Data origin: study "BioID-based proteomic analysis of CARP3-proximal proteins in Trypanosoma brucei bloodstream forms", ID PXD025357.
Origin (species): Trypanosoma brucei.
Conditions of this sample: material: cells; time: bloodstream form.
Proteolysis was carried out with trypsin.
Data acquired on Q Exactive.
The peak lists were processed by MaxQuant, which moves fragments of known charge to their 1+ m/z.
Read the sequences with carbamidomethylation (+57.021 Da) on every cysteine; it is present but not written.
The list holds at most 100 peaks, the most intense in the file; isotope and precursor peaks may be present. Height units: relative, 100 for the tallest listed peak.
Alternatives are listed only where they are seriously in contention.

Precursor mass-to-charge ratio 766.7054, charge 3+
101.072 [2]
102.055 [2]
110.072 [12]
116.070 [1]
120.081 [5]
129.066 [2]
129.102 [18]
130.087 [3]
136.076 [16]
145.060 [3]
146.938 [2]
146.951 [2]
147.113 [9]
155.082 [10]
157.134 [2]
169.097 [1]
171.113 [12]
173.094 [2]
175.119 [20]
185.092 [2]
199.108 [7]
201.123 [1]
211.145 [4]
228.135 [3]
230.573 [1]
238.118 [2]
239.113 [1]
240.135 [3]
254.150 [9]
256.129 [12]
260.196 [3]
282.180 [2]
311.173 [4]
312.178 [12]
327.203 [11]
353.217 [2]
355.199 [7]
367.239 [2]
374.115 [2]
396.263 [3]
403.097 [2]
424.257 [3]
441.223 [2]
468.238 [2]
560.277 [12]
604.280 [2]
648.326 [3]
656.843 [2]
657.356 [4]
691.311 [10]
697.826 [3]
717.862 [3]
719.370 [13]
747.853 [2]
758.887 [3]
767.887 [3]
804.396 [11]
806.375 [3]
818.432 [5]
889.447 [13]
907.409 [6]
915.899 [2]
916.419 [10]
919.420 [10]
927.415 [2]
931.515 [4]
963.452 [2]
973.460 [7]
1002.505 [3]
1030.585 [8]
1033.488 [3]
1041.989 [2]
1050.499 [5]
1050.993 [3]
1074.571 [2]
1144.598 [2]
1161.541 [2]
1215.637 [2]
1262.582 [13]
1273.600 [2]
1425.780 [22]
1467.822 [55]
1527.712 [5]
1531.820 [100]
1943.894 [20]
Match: TPGVLSDTHQTELDLSYEHR
Probability: 0.99
Modified residues: none; Molecular formula: C98H152N28O36; Precursor error: +0.9 ppm; Matched intensity: 39%; Cleavages seen: 14 of 19; Source protein: Glucose-6-phosphate 1-dehydrogenase (Tb10.70.5200, Q38BZ6); Residues: 450-469; Taxon: Trypanosoma brucei; Neutral mass: 2297.094 Da; Residues the ladder does not order: T1-P2, S6-T8, H9-Q10, E12-L13
Peak labels:
101.072: immonium Q
102.055: immonium E
110.072: immonium H
136.076: immonium Y
171.113: a2
175.119: y1
199.108: b2
228.135: a3
238.118: b3-H2O
254.150: internal PGV
256.129: b3
312.178: y2
327.203: a4
355.199: b4
441.223: y3
560.277: b11-H2O++
604.280: y4
691.311: y5
747.853: b14++
804.396: y6
806.375: y13-NH3++
907.409: y15-NH3++
915.899: y15++
919.420: y7
963.452: y16-H2O++
1041.989: y18-NH3++
1050.499: y18++
1050.993: y18++ isotope
1161.541: y9
1262.582: y10
1527.712: y12
1943.894: y16